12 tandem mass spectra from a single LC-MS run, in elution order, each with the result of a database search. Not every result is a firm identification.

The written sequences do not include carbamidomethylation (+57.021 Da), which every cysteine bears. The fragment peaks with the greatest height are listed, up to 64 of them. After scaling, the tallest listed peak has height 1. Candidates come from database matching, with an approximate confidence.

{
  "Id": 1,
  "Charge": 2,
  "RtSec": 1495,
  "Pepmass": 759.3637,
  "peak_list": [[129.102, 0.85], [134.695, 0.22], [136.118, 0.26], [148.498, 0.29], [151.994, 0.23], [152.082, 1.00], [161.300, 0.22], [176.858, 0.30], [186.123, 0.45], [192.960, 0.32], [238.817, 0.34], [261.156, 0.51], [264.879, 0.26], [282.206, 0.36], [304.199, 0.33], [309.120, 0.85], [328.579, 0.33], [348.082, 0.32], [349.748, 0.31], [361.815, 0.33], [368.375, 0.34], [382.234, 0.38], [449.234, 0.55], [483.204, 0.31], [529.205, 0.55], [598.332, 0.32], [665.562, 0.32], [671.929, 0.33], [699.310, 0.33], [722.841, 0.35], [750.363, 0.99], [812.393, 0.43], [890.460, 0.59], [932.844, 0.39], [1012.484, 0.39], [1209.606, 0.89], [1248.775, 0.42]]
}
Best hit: (+42.01)-HEGYVALQESTNK
ID confidence: about even, 60%
Observed mass: 1516.713 Da
Assignments:
* 129.10 = y1-H2O
* 152.08 = a1
* 261.16 = y2
* 309.12 = b2
* 449.23 = y4
* 529.21 = b4
* 699.31 = b6
* 750.36 = p-H2O++
* 812.39 = b7
* 890.46 = y8
* 1209.61 = y11

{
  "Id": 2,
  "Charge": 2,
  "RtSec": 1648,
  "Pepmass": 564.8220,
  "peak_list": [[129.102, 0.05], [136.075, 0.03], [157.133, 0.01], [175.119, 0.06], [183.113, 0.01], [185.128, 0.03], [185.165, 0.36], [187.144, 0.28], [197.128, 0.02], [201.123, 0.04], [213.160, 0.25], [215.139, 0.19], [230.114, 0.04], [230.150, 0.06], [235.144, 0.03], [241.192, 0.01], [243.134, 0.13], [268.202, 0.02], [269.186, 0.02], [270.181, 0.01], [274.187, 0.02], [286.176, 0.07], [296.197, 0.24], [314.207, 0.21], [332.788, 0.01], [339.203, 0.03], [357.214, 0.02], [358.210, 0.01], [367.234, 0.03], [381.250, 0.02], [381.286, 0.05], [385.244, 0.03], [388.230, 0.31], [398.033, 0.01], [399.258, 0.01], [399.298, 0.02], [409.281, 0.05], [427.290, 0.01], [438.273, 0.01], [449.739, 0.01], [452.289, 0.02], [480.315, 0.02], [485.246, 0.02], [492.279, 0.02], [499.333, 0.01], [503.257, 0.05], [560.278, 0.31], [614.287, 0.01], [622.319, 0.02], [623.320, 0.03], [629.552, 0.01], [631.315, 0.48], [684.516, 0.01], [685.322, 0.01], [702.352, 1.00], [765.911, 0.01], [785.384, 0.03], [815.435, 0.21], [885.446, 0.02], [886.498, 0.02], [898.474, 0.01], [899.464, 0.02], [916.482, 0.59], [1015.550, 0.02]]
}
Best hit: LVTIAAGN(+0.98)NVR
ID confidence: almost certain, 98%
Chemical formula: C48H85N15O16 | Calculated mass: 1127.6299 Da | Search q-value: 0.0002 | Observed mass: 1127.629 Da
Assignments:
* 157.13 = internal IA-CO
* 175.12 = y1
* 183.11 = internal VT-H2O
* 185.13 = internal IA
* 185.17 = a2
* 187.14 = internal TI-CO
* 197.13 = internal TI-H2O
* 201.12 = internal VT
* 213.16 = b2
* 215.14 = internal TI
* 274.19 = y2
* 286.18 = internal TIA
* 296.20 = b3-H2O
* 314.21 = b3
* 357.21 = internal TIAA
* 385.24 = internal VTIA
* 388.23 = y3
* 399.30 = a4
* 409.28 = b4-H2O
* 427.29 = b4
* 449.74 = y9-H2O++
* 480.32 = b5-H2O
* 485.25 = y4-H2O
* 503.26 = y4
* 560.28 = y5
* 614.29 = y6-NH3
* 631.32 = y6
* 685.32 = y7-NH3
* 702.35 = y7
* 815.44 = y8
* 898.47 = y9-H2O
* 899.46 = y9-NH3
* 916.48 = y9
* 1015.55 = y10

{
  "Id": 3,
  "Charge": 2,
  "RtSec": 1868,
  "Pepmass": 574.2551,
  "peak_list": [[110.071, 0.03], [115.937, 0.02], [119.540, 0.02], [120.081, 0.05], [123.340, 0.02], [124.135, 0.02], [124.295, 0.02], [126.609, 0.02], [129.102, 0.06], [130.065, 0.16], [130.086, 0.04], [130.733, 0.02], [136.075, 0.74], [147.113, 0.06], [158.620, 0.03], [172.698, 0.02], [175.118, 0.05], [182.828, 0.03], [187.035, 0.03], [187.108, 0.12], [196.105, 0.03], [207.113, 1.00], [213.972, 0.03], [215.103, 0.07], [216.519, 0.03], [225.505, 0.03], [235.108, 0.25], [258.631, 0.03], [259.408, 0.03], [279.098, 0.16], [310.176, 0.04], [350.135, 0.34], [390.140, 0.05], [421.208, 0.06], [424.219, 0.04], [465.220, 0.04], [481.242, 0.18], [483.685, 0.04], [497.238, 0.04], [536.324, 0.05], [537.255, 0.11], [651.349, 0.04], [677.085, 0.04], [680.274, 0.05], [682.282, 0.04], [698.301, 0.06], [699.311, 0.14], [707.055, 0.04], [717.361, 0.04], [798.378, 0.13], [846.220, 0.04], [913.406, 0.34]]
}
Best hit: AYDVW(+31.99)GNYK
ID confidence: highly likely, 90%
Chemical formula: C53H70N12O17 | Calculated mass: 1146.4982 Da | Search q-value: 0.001 | Observed mass: 1146.496 Da
Assignments:
* 129.10 = y1-H2O
* 130.09 = y1-NH3
* 136.08 = immonium Y
* 147.11 = y1
* 187.11 = internal DV-CO
* 207.11 = a2
* 215.10 = internal DV
* 235.11 = b2
* 279.10 = internal YD
* 310.18 = y2
* 350.14 = b3
* 390.14 = internal W(+31.99)GN
* 424.22 = y3
* 481.24 = y4
* 682.28 = y5-NH3
* 699.31 = y5
* 798.38 = y6
* 913.41 = y7

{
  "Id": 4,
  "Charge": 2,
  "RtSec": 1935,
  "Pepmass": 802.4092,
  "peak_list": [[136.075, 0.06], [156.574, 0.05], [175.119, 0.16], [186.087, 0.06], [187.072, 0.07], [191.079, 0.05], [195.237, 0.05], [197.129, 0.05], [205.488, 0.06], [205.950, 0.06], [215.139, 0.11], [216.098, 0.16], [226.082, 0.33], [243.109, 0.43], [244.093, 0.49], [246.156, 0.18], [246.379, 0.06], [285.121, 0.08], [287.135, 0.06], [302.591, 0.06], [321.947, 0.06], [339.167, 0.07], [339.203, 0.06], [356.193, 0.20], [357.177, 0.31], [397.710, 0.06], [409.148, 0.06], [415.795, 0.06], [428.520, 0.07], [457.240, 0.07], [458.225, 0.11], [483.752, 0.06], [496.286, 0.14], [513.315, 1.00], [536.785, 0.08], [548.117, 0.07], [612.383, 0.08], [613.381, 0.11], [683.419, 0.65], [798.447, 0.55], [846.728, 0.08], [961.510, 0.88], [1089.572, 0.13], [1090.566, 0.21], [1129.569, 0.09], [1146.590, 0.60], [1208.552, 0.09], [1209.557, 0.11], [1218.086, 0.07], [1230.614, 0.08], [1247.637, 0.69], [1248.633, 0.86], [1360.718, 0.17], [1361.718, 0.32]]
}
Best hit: N(+0.98)QLTGQYDAVPAVAR
ID confidence: about even, 50%
Next best: NQLTGQYDAVPAVAR via the M+1 peak (less likely, 20%); NQ(+0.98)LTGQYDAVPAVAR (less likely, 20%)
Observed mass: 1602.804 Da
Assignments (best match):
* 136.08 = immonium Y
* 175.12 = y1
* 186.09 = internal GQ
* 187.07 = internal DA
* 197.13 = internal VP
* 215.14 = internal LT
* 216.10 = a2
* 226.08 = b2-H2O
* 244.09 = b2
* 246.16 = y2
* 287.14 = internal TGQ
* 339.17 = b3-H2O
* 339.20 = internal AVPA
* 357.18 = b3
* 458.23 = b4
* 496.29 = y5-NH3
* 513.32 = y5
* 612.38 = y6
* 683.42 = y7
* 798.45 = y8
* 961.51 = y9
* 1089.57 = y10
* 1129.57 = y11-NH3
* 1146.59 = y11
* 1230.61 = y12-NH3
* 1247.64 = y12
* 1248.63 = y12 isotope
* 1360.72 = y13

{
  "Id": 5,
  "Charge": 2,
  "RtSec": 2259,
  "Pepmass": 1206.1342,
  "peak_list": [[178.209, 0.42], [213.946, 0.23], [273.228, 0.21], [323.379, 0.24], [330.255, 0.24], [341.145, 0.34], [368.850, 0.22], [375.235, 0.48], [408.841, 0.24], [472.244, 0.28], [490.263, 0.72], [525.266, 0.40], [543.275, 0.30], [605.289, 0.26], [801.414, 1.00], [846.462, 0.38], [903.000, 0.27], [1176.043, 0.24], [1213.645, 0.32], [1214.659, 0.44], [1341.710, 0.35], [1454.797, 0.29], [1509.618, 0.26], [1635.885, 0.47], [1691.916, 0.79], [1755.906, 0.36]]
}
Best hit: ETGALAIGPM(+15.99)LQGLNKPVN(+0.98)DLSR
ID confidence: highly likely, 85%
Next best: ETGALAIGP(+15.99)MLQGLNKPVN(+0.98)DLSR (less likely, 5%)
Chemical formula: C103H175N29O35S | Calculated mass: 2410.2526 Da | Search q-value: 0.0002 | Observed mass: 2410.254 Da
Assignments (best match):
* 341.15 = b4-H2O
* 375.24 = y3
* 472.24 = b5
* 490.26 = y4
* 525.27 = b6-H2O
* 543.28 = b6
* 605.29 = y5
* 801.41 = y7
* 1213.65 = y11
* 1214.66 = y11 isotope
* 1341.71 = y12
* 1454.80 = y13
* 1691.92 = y16-CH4SO
* 1755.91 = y16

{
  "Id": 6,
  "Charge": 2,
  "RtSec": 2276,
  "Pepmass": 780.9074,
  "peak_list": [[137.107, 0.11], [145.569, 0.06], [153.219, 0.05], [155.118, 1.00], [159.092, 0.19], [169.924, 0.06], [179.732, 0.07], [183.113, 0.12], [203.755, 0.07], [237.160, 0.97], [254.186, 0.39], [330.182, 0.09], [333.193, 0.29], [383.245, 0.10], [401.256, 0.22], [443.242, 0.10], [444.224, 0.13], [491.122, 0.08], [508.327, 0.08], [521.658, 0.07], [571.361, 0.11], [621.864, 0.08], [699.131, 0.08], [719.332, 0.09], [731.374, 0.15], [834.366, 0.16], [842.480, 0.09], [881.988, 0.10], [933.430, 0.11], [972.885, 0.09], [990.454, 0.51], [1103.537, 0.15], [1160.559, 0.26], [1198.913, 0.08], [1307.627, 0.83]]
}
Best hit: (+26.02)-VKFGIGVDEEQWK
ID confidence: more likely than not, 75%
Observed mass: 1559.800 Da
Assignments:
* 159.09 = immonium W
* 237.16 = b2-NH3
* 254.19 = b2
* 333.19 = y2
* 383.25 = b3-H2O
* 401.26 = b3
* 443.24 = y3-H2O
* 444.22 = y3-NH3
* 571.36 = b5
* 719.33 = y5
* 834.37 = y6
* 842.48 = b8
* 933.43 = y7
* 990.45 = y8
* 1103.54 = y9
* 1160.56 = y10
* 1307.63 = y11

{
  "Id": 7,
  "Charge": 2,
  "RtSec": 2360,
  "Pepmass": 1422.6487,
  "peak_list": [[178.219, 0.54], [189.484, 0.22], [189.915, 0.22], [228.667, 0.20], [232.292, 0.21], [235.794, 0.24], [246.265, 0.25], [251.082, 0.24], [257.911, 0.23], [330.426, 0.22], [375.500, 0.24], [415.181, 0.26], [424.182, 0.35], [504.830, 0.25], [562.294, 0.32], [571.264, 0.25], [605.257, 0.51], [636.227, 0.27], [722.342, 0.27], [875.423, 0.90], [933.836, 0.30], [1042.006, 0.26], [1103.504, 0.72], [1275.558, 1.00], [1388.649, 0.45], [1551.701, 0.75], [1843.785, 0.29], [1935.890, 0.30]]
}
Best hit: SDGTVYVWGNNVYLGDNNPSEASQTR via the M+1 peak
ID confidence: highly likely, 90%
Chemical formula: C121H179N35O45 | Calculated mass: 2842.2794 Da | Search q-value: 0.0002 | Observed mass: 2843.283 Da (M+1 peak)
Assignments:
* 562.29 = y5
* 605.26 = b6-H2O
* 722.34 = b7
* 875.42 = y8
* 1103.50 = y10
* 1275.56 = y12
* 1388.65 = y13
* 1551.70 = y14
* 1935.89 = y18

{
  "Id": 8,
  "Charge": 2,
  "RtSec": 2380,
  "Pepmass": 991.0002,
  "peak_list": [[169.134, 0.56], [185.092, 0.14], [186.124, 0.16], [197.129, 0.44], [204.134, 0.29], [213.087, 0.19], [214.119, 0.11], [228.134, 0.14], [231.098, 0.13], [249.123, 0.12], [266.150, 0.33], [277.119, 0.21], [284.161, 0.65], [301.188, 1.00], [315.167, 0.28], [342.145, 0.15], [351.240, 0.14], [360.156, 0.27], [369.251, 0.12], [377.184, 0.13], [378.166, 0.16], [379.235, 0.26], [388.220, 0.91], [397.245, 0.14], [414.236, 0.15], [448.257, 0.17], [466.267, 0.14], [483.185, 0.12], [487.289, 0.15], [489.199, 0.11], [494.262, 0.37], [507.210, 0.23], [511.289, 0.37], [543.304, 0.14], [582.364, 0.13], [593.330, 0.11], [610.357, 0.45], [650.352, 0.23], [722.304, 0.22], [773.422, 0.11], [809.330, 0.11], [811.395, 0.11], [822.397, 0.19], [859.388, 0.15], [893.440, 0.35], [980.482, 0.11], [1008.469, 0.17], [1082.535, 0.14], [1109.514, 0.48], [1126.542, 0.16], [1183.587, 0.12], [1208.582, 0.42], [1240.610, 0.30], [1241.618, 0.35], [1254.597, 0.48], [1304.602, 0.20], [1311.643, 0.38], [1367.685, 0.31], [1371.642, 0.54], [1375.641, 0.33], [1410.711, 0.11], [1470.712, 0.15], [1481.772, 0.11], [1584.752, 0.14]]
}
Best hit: PVSLNVYVTDAGDYVSPGK
ID confidence: almost certain, 99%
Chemical formula: C89H137N21O30 | Calculated mass: 1979.9840 Da | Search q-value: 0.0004 | Observed mass: 1979.986 Da
Assignments:
* 169.13 = a2
* 185.09 = internal SP
* 186.12 = y2-H2O
* 197.13 = b2
* 204.13 = y2
* 214.12 = internal NV
* 228.13 = internal LN
* 266.15 = b3-H2O
* 284.16 = b3
* 301.19 = y3
* 315.17 = internal SLN
* 369.25 = a4
* 377.18 = internal NVY
* 378.17 = internal DYV
* 379.24 = b4-H2O
* 388.22 = y4
* 397.25 = b4
* 414.24 = internal VSLN
* 487.29 = y5
* 494.26 = b5-NH3
* 511.29 = b5
* 582.36 = a6
* 593.33 = b6-NH3
* 610.36 = b6
* 650.35 = y6
* 773.42 = b7
* 822.40 = y8
* 893.44 = y9
* 1008.47 = y10
* 1109.51 = y11
* 1208.58 = y12
* 1371.64 = y13
* 1470.71 = y14
* 1584.75 = y15

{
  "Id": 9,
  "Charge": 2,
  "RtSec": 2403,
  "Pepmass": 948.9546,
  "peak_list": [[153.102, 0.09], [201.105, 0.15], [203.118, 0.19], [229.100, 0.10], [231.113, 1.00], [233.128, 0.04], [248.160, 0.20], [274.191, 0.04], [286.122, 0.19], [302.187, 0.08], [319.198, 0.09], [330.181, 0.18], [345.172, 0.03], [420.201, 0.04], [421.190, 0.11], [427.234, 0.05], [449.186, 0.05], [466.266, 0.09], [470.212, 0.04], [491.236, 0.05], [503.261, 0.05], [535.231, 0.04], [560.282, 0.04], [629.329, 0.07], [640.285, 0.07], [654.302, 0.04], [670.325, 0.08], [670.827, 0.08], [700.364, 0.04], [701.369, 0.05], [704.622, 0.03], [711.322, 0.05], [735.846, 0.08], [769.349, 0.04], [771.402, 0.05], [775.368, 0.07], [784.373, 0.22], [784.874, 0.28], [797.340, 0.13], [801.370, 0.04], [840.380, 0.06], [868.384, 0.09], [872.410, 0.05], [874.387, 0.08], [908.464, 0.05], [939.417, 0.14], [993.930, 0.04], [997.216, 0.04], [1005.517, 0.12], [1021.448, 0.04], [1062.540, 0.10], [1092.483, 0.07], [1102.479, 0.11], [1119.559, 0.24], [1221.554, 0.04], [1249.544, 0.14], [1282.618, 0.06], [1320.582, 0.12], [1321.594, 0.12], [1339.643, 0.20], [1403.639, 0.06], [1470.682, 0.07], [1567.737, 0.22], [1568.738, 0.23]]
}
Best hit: (+26.02)-FGVPMGYGGPHAAYFATK
ID confidence: highly likely, 85%
Calculated mass: 1895.9029 Da | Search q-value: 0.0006 | Observed mass: 1895.895 Da
Assignments:
* 201.11 = internal PM-CO
* 203.12 = a2
* 229.10 = internal PM
* 231.11 = b2
* 248.16 = y2
* 286.12 = internal PMG
* 302.19 = a3
* 319.20 = y3
* 330.18 = b3
* 427.23 = b4
* 449.19 = internal PMGY
* 466.27 = y4
* 503.26 = y9++
* 560.28 = y11++
* 629.33 = y5
* 670.33 = y13++
* 670.83 = y13++ isotope
* 700.36 = y6
* 735.85 = y14++
* 771.40 = y7
* 775.37 = y15-H2O++
* 784.37 = y15++
* 784.87 = y15++ isotope
* 874.39 = b9-H2O
* 908.46 = y8
* 1005.52 = y9
* 1062.54 = y10
* 1119.56 = y11
* 1282.62 = y12
* 1339.64 = y13
* 1470.68 = y14
* 1567.74 = y15
* 1568.74 = y15 isotope

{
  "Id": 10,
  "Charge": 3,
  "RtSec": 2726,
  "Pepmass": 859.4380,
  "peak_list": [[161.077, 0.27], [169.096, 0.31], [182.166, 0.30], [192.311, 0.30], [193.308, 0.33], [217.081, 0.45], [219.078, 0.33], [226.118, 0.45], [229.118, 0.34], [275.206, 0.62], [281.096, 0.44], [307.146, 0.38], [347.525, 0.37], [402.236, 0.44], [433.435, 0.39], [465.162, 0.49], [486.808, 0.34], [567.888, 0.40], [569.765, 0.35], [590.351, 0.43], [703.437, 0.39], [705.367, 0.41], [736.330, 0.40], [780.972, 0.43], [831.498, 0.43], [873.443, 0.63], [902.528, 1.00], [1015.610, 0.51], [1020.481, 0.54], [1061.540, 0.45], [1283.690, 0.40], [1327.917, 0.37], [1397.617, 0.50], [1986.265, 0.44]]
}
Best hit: IDYDALNKYADDYIAQIISDKK via the M+1 peak
ID confidence: highly likely, 90%
Chemical formula: C116H179N27O39 | Calculated mass: 2574.2853 Da | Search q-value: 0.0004 | Observed mass: 2575.292 Da (M+1 peak)
Assignments:
* 229.12 = b2
* 275.21 = y2
* 465.16 = internal DYDA
* 590.35 = y5
* 703.44 = y6
* 831.50 = y7
* 902.53 = y8
* 1015.61 = y9
* 1397.62 = b12

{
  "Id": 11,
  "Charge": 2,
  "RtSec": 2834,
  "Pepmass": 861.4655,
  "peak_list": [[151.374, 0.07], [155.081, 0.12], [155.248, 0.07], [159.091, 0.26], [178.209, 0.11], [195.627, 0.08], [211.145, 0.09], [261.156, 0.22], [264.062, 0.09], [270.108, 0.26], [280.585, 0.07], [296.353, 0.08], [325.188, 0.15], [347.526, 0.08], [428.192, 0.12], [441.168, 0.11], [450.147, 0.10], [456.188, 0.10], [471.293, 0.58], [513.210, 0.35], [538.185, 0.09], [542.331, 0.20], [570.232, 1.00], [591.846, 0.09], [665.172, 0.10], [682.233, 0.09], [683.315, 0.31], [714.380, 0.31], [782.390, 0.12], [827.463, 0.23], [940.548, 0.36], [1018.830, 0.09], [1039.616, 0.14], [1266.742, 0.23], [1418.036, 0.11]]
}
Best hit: (+26.02)-AGDWGGLVILGDAPINK
ID confidence: highly likely, 90%
Calculated mass: 1720.9148 Da | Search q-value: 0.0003 | Observed mass: 1720.916 Da
Assignments:
* 155.08 = b2
* 159.09 = immonium W
* 211.15 = internal PI
* 261.16 = y2
* 270.11 = b3
* 325.19 = internal PIN
* 428.19 = a4
* 456.19 = b4
* 471.29 = y4
* 513.21 = b5
* 542.33 = y5
* 570.23 = b6
* 683.32 = b7
* 714.38 = y7
* 782.39 = b8
* 827.46 = y8
* 940.55 = y9
* 1039.62 = y10
* 1266.74 = y13

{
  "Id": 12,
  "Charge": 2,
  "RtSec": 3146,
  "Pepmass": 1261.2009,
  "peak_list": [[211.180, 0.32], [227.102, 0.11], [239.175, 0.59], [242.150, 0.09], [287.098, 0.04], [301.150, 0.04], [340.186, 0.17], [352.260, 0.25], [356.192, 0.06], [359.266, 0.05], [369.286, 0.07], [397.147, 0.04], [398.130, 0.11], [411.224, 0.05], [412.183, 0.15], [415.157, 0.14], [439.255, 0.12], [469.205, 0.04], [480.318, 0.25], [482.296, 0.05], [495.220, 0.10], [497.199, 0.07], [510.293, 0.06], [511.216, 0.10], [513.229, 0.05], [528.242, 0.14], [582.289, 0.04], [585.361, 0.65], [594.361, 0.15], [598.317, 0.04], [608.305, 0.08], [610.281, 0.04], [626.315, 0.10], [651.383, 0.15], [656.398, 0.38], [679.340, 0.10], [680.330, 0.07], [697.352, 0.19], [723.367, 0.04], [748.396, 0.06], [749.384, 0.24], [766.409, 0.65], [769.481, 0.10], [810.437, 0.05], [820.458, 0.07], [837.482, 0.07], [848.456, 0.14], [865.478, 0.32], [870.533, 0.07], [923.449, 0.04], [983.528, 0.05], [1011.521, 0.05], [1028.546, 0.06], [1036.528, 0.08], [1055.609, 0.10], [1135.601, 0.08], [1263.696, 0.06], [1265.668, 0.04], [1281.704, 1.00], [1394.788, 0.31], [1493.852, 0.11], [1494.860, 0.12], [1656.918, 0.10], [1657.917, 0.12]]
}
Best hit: (+26.02)-VLLQNGDVYVIPEGQTIAPELVK
ID confidence: highly likely, 90%
Calculated mass: 2520.3839 Da | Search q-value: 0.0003 | Observed mass: 2520.387 Da
Assignments:
* 211.18 = a2
* 227.10 = internal PE
* 239.18 = b2
* 242.15 = internal LQ
* 287.10 = internal NGD
* 340.19 = internal IPE
* 352.26 = b3
* 356.19 = internal LQN
* 359.27 = y3
* 411.22 = internal IAPE
* 412.18 = internal PEGQ
* 415.16 = internal QNGD
* 439.26 = internal VIPE
* 480.32 = b4
* 513.23 = internal PEGQT
* 585.36 = y5
* 594.36 = b5
* 626.32 = internal PEGQTI
* 651.38 = b6
* 656.40 = y6
* 748.40 = b7-H2O
* 749.38 = b7-NH3
* 766.41 = b7
* 769.48 = y7
* 820.46 = y15-NH3++
* 837.48 = a8
* 848.46 = b8-NH3
* 865.48 = b8
* 870.53 = y8
* 1011.52 = b9-NH3
* 1028.55 = b9
* 1055.61 = y10
* 1263.70 = y12-H2O
* 1281.70 = y12
* 1394.79 = y13
* 1493.85 = y14
* 1494.86 = y14 isotope
* 1656.92 = y15
* 1657.92 = y15 isotope

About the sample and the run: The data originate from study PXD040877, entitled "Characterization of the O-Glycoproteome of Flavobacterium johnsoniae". organism=Flavobacterium johnsoniae UW101. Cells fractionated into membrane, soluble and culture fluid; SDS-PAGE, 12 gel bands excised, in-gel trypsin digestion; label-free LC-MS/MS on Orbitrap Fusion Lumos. Recorded for this sample: strain: UW101; extract: SDS-PAGE gel bands, trypsin digest. Digestion: trypsin. Spectra were acquired on Orbitrap Fusion Lumos.